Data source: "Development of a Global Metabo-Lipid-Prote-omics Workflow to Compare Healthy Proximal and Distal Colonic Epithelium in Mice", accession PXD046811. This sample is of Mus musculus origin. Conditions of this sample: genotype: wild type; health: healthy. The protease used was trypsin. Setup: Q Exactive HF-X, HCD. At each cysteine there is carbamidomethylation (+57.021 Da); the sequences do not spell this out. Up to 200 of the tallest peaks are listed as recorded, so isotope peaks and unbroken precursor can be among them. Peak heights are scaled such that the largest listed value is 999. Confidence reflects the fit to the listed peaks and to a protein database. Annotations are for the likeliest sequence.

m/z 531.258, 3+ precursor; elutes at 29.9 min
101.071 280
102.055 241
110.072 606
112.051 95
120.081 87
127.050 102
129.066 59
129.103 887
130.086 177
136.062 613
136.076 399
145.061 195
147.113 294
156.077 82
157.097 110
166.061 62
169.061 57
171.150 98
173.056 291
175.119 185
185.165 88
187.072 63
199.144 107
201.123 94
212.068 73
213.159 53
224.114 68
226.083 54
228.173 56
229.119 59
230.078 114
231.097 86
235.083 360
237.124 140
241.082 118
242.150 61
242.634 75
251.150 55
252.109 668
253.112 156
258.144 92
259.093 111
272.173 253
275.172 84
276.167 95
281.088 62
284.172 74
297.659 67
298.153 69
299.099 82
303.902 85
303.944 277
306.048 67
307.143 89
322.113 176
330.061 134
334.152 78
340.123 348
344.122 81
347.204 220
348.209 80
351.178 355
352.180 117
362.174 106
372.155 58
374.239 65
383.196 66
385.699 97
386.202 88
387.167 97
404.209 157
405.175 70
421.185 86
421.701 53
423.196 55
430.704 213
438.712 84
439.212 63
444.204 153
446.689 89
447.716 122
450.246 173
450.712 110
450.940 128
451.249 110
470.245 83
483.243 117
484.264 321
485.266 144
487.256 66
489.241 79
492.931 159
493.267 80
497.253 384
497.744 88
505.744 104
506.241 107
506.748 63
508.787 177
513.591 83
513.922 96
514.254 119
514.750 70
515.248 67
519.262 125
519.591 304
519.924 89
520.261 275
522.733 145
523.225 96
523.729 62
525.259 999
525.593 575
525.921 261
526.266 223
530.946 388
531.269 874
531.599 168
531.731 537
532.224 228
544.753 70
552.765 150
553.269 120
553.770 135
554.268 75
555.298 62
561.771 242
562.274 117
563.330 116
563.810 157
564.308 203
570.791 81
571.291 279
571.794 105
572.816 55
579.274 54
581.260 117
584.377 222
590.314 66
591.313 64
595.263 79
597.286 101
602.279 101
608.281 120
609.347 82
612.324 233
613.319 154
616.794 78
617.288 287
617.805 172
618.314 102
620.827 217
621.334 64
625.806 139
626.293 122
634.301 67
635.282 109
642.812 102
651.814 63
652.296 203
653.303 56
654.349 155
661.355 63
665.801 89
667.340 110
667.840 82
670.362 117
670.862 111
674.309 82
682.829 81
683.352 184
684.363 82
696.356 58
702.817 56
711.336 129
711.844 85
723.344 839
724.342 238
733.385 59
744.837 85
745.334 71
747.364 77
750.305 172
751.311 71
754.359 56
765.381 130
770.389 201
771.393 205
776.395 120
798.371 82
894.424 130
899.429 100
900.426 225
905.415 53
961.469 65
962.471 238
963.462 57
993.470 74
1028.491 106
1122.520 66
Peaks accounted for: 102.06 = a1, 129.10 = y1-H2O, 130.09 = y1-NH3, 147.11 = y1, 231.10 = a2, 241.08 = b2-H2O, 259.09 = b2, 307.14 = y2, 421.19 = y3, 430.70 = y7-H2O++, 470.25 = b8-H2O++, 489.24 = y8++, 520.26 = y4, 525.26 = parent-H2O+++, 525.59 = parent-H2O+++ M+1, 544.75 = y9-H2O++, 597.29 = b5-H2O, 617.81 = y10++, 634.30 = b11-H2O++, 635.28 = y5, 667.34 = y11++, 667.84 = y11++ M+1, 696.36 = b6-H2O, 723.34 = b12++, 750.31 = y6, 751.31 = y6 M+1
Proposed sequence: EEVKEVKN[Deamidated]DVNCK
Estimated probability: 0.98
Formula: C65H110N18O26S
Matched intensity: 20%
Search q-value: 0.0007
Protein match: Myosin light chain kinase, smooth muscle (Mylk, Q6PDN3)
Taxon: Mus musculus
Measured neutral mass: 1590.752 Da